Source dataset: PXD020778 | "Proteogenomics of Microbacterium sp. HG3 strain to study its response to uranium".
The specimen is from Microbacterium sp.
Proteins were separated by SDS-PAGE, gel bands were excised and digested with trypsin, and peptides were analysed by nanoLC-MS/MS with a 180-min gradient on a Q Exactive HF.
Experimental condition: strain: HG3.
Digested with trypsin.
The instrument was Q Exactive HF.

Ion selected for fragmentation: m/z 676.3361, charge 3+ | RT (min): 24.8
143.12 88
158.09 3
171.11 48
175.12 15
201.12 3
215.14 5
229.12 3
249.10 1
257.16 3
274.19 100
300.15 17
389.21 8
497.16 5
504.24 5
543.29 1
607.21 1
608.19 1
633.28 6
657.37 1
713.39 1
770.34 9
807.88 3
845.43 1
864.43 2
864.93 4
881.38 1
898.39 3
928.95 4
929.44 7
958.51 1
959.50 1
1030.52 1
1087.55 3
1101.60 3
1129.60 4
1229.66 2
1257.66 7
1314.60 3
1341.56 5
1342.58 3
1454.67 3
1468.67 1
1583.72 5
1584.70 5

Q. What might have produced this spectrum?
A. AVELSGRPYGVQHEDDVR (confident, 99%)

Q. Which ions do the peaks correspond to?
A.
175.12: y1
274.19: y2
389.21: y3
504.24: y4
633.28: y5
770.34: y6
898.39: y7
1314.60: y11
807.88: y14²⁺
864.43: y15²⁺
928.95: y16²⁺
171.11: b2
300.15: b3
713.39: b7
1129.60: b11
1257.66: b12
158.09: y1-NH3
257.16: y2-NH3
881.38: y7-NH3
143.12: a2
1101.60: a11
1229.66: a12
201.12: int(LS)
229.12: int(VE)
497.16: int(HEDD)
929.44: y16²⁺ 13C

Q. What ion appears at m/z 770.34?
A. That peak, m/z 770.34, is y6: the last 6 residues (HEDDVR), charge 1+.

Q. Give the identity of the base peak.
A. At m/z 274.19 the ion is y2, which denotes the last 2 residues (VR), charge 1+.

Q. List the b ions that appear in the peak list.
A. b2, b3, b7, b11 and b12.

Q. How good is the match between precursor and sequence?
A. A theoretical m/z of 676.3362 puts the error at -0.2 ppm.